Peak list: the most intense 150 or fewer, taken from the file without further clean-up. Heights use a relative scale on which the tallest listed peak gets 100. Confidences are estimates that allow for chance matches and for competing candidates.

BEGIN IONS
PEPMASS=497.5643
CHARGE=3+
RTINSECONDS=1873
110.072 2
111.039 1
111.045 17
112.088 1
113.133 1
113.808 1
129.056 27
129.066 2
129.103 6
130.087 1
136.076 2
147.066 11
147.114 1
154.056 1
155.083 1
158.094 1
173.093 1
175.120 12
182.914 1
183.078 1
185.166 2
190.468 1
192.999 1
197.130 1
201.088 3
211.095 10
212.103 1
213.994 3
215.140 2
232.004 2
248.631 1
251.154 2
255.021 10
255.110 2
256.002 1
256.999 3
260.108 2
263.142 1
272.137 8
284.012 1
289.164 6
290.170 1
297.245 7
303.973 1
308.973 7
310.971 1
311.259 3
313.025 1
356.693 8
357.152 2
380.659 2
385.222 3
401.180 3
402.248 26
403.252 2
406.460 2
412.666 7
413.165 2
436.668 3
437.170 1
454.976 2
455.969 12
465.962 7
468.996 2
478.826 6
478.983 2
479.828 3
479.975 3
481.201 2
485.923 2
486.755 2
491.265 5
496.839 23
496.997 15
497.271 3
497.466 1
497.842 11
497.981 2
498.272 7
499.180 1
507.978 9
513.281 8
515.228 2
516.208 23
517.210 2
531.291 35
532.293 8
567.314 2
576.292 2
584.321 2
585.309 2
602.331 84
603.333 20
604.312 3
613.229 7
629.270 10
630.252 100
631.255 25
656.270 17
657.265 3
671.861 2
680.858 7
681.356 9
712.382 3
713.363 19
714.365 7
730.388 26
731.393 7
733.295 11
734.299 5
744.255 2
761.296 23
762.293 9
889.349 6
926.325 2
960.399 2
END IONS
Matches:
#1 RDQ(+0.98)DNMQAELNR (confidence 0.99)
Modified residues: deamidation on Q3 | Theoretical neutral mass: 1489.6580 Da | Precursor mass error: +8.8 ppm | Share of listed intensity explained: 61% | Bond coverage: 10 of 11 | From protein: Kinesin-1 heavy chain (KIF5B, P33176) | Order not fixed by the main ion series: R1-D2
Peak labels:
175.120: y1
289.164: y2
402.248: y3
531.291: y4
602.331: y5
730.388: y6
272.137: b2
401.180: b3
516.208: b4
630.252: b5
761.296: b6
889.349: b7
960.399: b8
158.094: y1-NH3
385.222: y3-NH3
513.281: y4-H2O
584.321: y5-H2O
585.309: y5-NH3
712.382: y6-H2O
713.363: y6-NH3
356.693: y6-H2O(2+)
255.110: b2-NH3
499.180: b4-NH3
613.229: b5-NH3
436.668: b7-NH3(2+)
733.295: a6
173.093: int. AE-CO
183.078: int. AE-H2O
201.088: int. AE
260.108: int. MQ
112.088: Imm-R-NH3
290.170: y2 M+1
403.252: y3 M+1
437.170: b7-NH3(2+) M+1
517.210: b4 M+1
532.293: y4 M+1
603.333: y5 M+1
631.255: b5 M+1
714.365: y6-NH3 M+1
731.393: y6 M+1
734.299: a6 M+1
762.293: b6 M+1

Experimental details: In terms of species, the sample is from Homo sapiens. The proteins were cleaved with trypsin. Frag. method: HCD.